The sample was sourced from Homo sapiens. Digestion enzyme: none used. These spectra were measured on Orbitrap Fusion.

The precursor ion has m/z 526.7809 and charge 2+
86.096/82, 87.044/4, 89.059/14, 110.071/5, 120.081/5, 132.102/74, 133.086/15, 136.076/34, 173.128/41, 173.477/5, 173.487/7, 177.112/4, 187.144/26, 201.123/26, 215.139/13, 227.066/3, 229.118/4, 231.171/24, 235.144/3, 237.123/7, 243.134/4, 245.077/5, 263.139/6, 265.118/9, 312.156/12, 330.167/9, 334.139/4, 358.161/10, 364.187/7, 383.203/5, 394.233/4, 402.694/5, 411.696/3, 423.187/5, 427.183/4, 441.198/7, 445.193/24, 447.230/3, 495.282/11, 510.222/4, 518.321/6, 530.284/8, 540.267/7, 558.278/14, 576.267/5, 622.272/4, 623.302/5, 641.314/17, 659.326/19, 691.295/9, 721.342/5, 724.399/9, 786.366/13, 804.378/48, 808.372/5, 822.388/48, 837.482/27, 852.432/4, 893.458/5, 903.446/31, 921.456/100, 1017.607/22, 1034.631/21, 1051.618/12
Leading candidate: SLEDITYVL (confidence 99%)
Calculated monoisotopic mass: 1051.5437 Da; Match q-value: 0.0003; Source protein: Ubiquitin carboxyl-terminal hydrolase 39 (USP39, Q53GS9); Precursor neutral mass: 1051.547 Da
Fragment annotation:
921.456 → b8
86.096 → Imm-L/I
132.102 → y1
822.388 → b7
804.378 → b7-H2O
173.128 → a2
136.076 → Imm-Y
903.446 → b8-H2O
201.123 → b2
187.144 → internal-IT-CO
445.193 → b4
231.171 → y2
659.326 → b6
641.314 → b6-H2O
558.278 → b5
215.139 → internal-IT
312.156 → b3-H2O
495.282 → y4
358.161 → internal-LED
265.118 → internal-TY
330.167 → b3
530.284 → a5
237.123 → internal-TY-CO
540.267 → b5-H2O
364.187 → internal-TYV
263.139 → internal-YV
245.077 → internal-ED
893.458 → a8
427.183 → b4-H2O
394.233 → y3
243.134 → internal-LE
852.432 → y7
229.118 → internal-DI
227.066 → internal-ED-H2O
235.144 → internal-YV-CO